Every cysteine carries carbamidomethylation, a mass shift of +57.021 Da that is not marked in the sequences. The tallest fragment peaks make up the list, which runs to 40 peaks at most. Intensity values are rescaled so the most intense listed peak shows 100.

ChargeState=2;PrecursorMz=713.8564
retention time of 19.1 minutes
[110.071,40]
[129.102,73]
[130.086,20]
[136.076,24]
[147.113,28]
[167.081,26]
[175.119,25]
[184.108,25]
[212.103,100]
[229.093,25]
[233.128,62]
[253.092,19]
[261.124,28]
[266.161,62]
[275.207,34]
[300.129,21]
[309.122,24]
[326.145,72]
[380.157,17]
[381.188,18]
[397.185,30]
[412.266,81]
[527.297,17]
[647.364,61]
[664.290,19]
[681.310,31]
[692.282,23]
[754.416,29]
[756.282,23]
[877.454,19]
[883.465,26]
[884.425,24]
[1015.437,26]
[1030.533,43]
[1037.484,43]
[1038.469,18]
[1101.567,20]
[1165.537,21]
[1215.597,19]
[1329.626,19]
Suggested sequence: PNNAFENLDHKK, probability 0.99
Theoretical neutral mass: 1425.7001 Da | Backbone bonds with an ion: 9 of 11 | Precursor neutral mass: 1425.698 Da | Stretches of unproven order: P1-N2, N7-L8
Annotated peaks: 110.071 H immonium, 129.102 y_1-H2O, 130.086 y_1-NH3, 147.113 y_1, 184.108 a_2, 212.103 b_2, 229.093 internal-NN, 253.092 internal-DH, 266.161 internal-HK, 275.207 y_2, 300.129 internal-NNA, 309.122 b_3-NH3, 326.145 b_3, 380.157 b_4-NH3, 381.188 internal-DHK, 397.185 b_4, 412.266 y_3, 527.297 y_4, 754.416 y_6, 883.465 y_7, 1015.437 b_9, 1030.533 y_8, 1101.567 y_9, 1215.597 y_10

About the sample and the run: Sample conditions: run type: standard. Which fragmentation method? HCD. These are synthetic peptides, not a digest.